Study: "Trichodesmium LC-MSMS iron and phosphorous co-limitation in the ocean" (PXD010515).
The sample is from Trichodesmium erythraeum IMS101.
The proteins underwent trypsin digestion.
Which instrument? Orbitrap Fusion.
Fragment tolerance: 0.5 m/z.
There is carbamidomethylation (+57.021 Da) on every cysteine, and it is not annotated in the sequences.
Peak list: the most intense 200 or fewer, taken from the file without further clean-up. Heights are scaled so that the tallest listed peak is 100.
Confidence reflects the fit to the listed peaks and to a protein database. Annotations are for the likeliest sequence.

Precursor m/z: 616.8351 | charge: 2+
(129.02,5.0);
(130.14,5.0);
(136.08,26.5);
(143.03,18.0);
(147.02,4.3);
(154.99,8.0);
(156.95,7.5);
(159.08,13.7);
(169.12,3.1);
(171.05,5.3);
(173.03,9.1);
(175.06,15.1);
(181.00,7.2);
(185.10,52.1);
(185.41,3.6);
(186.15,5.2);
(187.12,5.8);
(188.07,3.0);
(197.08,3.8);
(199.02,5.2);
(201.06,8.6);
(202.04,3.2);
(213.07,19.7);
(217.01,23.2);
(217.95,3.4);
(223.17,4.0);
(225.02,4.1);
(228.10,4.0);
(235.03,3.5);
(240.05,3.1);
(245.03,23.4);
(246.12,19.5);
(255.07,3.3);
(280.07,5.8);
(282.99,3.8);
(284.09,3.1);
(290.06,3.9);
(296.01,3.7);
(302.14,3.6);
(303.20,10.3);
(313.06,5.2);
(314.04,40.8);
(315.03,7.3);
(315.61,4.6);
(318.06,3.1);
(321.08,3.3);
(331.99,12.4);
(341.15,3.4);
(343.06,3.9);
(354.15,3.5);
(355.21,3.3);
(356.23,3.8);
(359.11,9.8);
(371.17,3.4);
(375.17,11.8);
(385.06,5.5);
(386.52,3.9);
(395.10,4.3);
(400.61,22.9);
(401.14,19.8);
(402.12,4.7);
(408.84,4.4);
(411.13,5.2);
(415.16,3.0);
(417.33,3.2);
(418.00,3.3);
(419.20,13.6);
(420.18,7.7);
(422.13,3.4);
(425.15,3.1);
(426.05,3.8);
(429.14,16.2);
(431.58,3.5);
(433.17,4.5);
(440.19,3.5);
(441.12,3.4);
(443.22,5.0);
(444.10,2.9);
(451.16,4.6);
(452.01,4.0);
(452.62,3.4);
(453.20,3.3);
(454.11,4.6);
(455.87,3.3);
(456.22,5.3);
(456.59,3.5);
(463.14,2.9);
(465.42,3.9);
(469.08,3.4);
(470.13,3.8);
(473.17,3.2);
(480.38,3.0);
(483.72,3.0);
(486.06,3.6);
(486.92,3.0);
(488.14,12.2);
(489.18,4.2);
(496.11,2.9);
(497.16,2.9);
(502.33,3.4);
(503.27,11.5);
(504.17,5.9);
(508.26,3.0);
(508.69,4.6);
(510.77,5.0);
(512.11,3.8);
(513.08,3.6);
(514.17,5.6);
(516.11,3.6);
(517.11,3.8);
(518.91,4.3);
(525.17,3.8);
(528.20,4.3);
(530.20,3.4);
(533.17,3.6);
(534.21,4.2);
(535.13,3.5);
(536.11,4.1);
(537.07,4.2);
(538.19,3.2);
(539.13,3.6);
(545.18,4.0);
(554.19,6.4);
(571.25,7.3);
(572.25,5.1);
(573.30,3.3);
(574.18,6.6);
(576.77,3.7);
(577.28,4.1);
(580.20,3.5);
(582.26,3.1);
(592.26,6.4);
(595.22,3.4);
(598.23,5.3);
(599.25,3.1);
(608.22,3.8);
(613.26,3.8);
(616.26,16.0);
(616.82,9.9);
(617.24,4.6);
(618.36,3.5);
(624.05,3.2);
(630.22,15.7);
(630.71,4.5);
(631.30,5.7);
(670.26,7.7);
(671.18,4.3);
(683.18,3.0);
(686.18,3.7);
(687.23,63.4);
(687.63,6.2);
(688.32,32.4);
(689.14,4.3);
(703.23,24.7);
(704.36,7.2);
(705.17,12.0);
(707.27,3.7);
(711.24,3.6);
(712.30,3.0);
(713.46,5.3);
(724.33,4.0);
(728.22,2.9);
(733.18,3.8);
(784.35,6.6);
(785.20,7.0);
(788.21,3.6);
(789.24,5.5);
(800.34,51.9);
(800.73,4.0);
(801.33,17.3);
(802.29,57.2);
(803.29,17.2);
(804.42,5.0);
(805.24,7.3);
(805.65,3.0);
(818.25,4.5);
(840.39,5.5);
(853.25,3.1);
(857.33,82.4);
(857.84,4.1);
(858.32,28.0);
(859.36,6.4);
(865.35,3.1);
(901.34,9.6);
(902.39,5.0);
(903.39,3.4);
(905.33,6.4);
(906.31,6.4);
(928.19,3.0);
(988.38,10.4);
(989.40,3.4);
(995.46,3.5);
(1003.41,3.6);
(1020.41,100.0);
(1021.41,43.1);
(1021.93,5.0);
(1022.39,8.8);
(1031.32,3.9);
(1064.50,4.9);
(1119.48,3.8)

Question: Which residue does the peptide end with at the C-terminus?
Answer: Arginine, symbol R.

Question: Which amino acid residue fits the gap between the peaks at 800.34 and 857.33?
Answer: The gap comes to 56.99. The residue that fits is glycine (G), residue mass 57.02.

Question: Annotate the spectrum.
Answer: 1020.41 = y(9) | 857.33 = y(8) | 185.10 = a(2) | 800.34 = y(7) | 1021.41 = y(9) isotope | 136.08 = imm Y | 703.23 = y(6) | 400.61 = y(7)++ | 213.07 = b(2) | 429.14 = y(8)++ | 175.06 = y(1) | 488.14 = y(4) | 375.17 = y(3) | 359.11 = b(3)-NH3 | 704.36 = y(6) isotope | 598.23 = y(5)-H2O | 433.17 = b(4) | 489.18 = y(4) isotope | 1119.48 = y(10) | 530.20 = b(5) | 415.16 = b(4)-H2O

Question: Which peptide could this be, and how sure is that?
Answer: LVYGPSQIEAR
Estimated confidence: confident, 99%